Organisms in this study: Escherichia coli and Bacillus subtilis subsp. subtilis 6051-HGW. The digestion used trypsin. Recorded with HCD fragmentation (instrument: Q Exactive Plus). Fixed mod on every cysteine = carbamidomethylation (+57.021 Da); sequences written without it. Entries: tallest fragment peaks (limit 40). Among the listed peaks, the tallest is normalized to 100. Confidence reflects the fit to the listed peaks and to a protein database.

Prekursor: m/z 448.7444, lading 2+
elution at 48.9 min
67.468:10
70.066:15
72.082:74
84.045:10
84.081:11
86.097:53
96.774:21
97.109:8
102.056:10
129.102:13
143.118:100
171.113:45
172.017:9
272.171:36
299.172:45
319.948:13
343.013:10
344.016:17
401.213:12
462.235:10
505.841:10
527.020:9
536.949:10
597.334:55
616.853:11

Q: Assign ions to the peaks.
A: 272.171 y(2) +PR; 401.213 y(3) +E; 597.334 y(5) +PV; 299.172 y(5)++; 171.113 b(2) +GL; 143.118 a(2); 70.066 Imm-P; 72.082 Imm-V; 84.045 Imm-E-H2O; 86.097 Imm-L/I; 102.056 Imm-E

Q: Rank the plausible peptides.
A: GLEPVEPR (0.98)

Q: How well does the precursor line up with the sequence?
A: A theoretical m/z of 448.7454 puts the error at -2.3 ppm.